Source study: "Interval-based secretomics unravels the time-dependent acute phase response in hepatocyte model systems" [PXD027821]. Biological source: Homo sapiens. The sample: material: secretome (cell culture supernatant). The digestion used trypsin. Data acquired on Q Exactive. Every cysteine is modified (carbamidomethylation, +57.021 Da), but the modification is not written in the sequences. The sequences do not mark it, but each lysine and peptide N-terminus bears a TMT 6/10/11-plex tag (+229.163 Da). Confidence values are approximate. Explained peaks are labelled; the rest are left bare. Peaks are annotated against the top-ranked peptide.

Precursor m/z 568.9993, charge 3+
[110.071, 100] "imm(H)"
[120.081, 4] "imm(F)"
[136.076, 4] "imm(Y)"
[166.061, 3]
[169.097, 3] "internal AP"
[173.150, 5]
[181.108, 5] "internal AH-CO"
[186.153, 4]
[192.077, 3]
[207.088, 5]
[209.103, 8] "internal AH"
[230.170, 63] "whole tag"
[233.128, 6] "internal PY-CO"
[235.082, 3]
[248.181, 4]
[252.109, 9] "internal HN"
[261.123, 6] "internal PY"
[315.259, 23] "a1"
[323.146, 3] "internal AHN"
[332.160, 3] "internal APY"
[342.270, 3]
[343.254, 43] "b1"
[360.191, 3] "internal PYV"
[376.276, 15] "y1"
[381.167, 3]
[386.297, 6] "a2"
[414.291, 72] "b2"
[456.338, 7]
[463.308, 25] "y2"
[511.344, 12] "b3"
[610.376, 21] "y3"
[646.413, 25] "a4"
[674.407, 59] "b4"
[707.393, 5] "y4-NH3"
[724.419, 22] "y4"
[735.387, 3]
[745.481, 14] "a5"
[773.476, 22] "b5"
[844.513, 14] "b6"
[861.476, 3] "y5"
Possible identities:
1) IAPYVAHNFSK (prob. 99%)
Mods: only the fixed ones | Bonds covered: 10 of 10 | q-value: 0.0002 | Stretches of unproven order: none